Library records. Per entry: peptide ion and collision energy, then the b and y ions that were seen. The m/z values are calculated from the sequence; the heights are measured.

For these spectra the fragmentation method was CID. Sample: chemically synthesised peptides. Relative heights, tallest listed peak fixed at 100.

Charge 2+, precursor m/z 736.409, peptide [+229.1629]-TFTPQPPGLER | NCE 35
[304.162,1%] [y2]
[331.218,20%] [b1]
[474.267,4%] [y4]
[478.286,32%] [b2]
[571.320,7%] [y5]
[579.334,75%] [b3]
[668.373,49%] [y6]
[796.431,3%] [y7]
[804.445,79%] [b5]
[893.484,100%] [y8]
[901.498,4%] [b6]
[994.532,26%] [y9]
[1055.572,1%] [b8]
[1141.600,32%] [y10]
[1168.656,5%] [b9]
[1297.699,19%] [b10]

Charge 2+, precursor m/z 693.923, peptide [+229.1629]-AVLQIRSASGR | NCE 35
[301.207,33%] [b1]
[390.210,17%] [y4]
[400.276,67%] [b2]
[477.242,83%] [y5]
[513.360,50%] [b3]
[543.823,33%] [y10++]
[578.356,17%] [b9++]
[606.867,100%] [b10++]
[633.343,17%] [y6]
[641.418,100%] [b4]
[746.427,17%] [y7]
[754.502,33%] [b5]
[910.604,50%] [b6]
[987.569,17%] [y9]
[997.636,17%] [b7]
[1086.638,17%] [y10]
[1212.726,83%] [b10]

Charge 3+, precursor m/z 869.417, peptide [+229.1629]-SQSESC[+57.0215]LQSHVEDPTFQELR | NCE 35
[288.203,4%] [y2]
[417.246,1%] [y3]
[445.261,3%] [b2]
[445.740,1%] [y7++]
[532.293,2%] [b3]
[545.304,2%] [y4]
[567.775,3%] [y9++]
[661.335,9%] [b4]
[685.839,7%] [y11++]
[687.319,29%] [b10++]
[692.373,3%] [y5]
[729.355,5%] [y12++]
[736.854,18%] [b11++]
[748.367,7%] [b5]
[793.420,3%] [y6]
[801.375,28%] [b12++]
[849.926,12%] [y14++]
[858.888,32%] [b13++]
[890.473,100%] [y7]
[907.415,2%] [b14++]
[908.398,13%] [b6]
[929.941,1%] [y15++]
[957.939,2%] [b15++]
[973.457,4%] [y16++]
[1005.500,16%] [y8]
[1021.482,12%] [b7]
[1031.473,3%] [b16++]
[1081.495,2%] [y18++]
[1095.502,4%] [b17++]
[1134.543,42%] [y9]
[1145.524,2%] [y19++]
[1149.541,24%] [b8]
[1160.023,13%] [b18++]
[1216.566,7%] [b19++]
[1233.611,22%] [y10]
[1236.573,18%] [b9]
[1370.670,5%] [y11]
[1373.632,1%] [b10]
[1457.702,5%] [y12]
[1585.760,2%] [y13]
[1716.770,2%] [b13]

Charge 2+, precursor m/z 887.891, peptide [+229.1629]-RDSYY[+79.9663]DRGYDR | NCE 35
[386.271,14%] [b1]
[453.209,1%] [y3]
[501.298,91%] [b2]
[510.231,7%] [y4]
[588.330,5%] [b3]
[633.279,2%] [b7++]
[666.332,23%] [y5]
[695.259,1%] [y10++]
[781.359,4%] [y6]
[800.835,58%] [b10++]
[994.423,5%] [b5]
[1024.388,1%] [y7]
[1109.450,62%] [b6]
[1265.551,5%] [b7]
[1274.484,89%] [y9]
[1389.511,7%] [y10]
[1485.636,8%] [b9]
[1600.663,100%] [b10]

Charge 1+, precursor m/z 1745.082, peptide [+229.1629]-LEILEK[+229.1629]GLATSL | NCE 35
[585.381,7%] [b3]
[698.465,9%] [b4]
[827.508,16%] [b5]
[918.582,21%] [y7]
[1047.625,10%] [y8]
[1160.709,10%] [y9]
[1184.766,66%] [b6]
[1241.787,47%] [b7]
[1273.793,11%] [y10]
[1354.871,90%] [b8]
[1402.835,12%] [y11]
[1425.908,100%] [b9]
[1526.956,52%] [b10]
[1613.988,27%] [b11]

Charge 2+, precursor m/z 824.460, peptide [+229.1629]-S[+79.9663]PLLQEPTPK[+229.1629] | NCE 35
[376.276,10%] [y1]
[397.169,46%] [b1]
[473.328,57%] [y2]
[574.376,3%] [y3]
[577.853,2%] [y8++]
[607.305,17%] [b3]
[626.379,5%] [y9++]
[671.429,92%] [y4]
[720.389,39%] [b4]
[800.472,27%] [y5]
[848.448,28%] [b5]
[928.530,36%] [y6]
[977.491,54%] [b6]
[1041.614,21%] [y7]
[1154.698,3%] [y8]
[1175.591,4%] [b8]
[1251.751,100%] [y9]

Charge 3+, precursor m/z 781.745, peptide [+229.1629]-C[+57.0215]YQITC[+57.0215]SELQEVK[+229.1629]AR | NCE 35
[302.211,2%] [y3++]
[351.745,26%] [y4++]
[390.201,23%] [b1]
[416.266,6%] [y5++]
[480.295,11%] [y6++]
[536.837,63%] [y7++]
[553.264,19%] [b2]
[601.359,11%] [y8++]
[603.414,19%] [y3]
[644.875,13%] [y9++]
[681.323,65%] [b3]
[702.482,27%] [y4]
[724.890,21%] [y10++]
[775.414,11%] [y11++]
[794.407,50%] [b4]
[831.525,100%] [y5]
[895.455,47%] [b5]
[959.584,37%] [y6]
[977.517,77%] [y14++]
[1049.539,35%] [b13++]
[1055.485,19%] [b6]
[1072.668,26%] [y7]
[1085.058,61%] [b14++]
[1142.517,8%] [b7]
[1201.710,5%] [y8]
[1271.560,35%] [b8]
[1288.742,8%] [y9]
[1384.644,6%] [b9]
[1448.773,8%] [y10]
[1512.702,5%] [b10]
[1549.821,5%] [y11]
[1641.745,8%] [b11]
[1740.813,2%] [b12]
[1790.963,2%] [y13]

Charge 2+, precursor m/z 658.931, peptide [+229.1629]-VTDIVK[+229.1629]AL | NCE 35
[329.239,17%] [b1]
[430.286,6%] [b2]
[545.313,100%] [b3]
[557.865,63%] [b6++]
[560.397,21%] [y3]
[593.384,48%] [b7++]
[757.466,17%] [b5]
[772.549,76%] [y5]
[887.576,14%] [y6]
[988.624,48%] [y7]

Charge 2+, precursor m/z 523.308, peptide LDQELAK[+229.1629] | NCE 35
[229.118,2%] [b2]
[357.177,7%] [b3]
[376.276,73%] [y1]
[409.253,15%] [y5++]
[447.313,100%] [y2]
[466.766,6%] [y6++]
[486.219,26%] [b4]
[560.397,33%] [y3]
[599.304,52%] [b5]
[670.341,38%] [b6]
[689.440,16%] [y4]
[817.498,2%] [y5]

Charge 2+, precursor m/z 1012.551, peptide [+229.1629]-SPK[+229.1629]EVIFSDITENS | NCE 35
[317.202,2%] [b1]
[563.267,1%] [y5]
[630.392,9%] [b7++]
[673.908,5%] [b8++]
[678.294,1%] [y6]
[731.421,100%] [b9++]
[765.326,1%] [y7]
[771.513,4%] [b3]
[787.963,32%] [b10++]
[805.927,3%] [y12++]
[838.487,16%] [b11++]
[854.454,5%] [y13++]
[900.555,10%] [b4]
[903.008,35%] [b12++]
[912.395,8%] [y8]
[960.030,60%] [b13++]
[999.624,5%] [b5]
[1112.708,13%] [b6]
[1259.776,7%] [b7]
[1346.808,5%] [b8]
[1461.835,6%] [b9]
[1574.919,5%] [b10]
[1707.900,2%] [y13]
[1805.010,1%] [b12]

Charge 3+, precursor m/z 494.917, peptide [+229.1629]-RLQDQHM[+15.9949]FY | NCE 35
[182.081,4%] [y1]
[329.150,29%] [y2]
[371.724,65%] [b4++]
[428.668,4%] [y6++]
[435.753,15%] [b5++]
[476.185,12%] [y3]
[504.283,100%] [b6++]
[577.801,67%] [b7++]
[651.335,17%] [b8++]
[741.302,4%] [y5]
[742.441,8%] [b4]
[870.500,2%] [b5]

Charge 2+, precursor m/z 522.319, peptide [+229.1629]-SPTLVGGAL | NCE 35
[203.139,10%] [y2]
[317.182,50%] [y4]
[416.250,30%] [y5]
[515.303,10%] [b3]
[628.387,20%] [b4]
[727.435,100%] [y8]
[784.477,30%] [b6]
[841.498,40%] [b7]
[912.535,10%] [b8]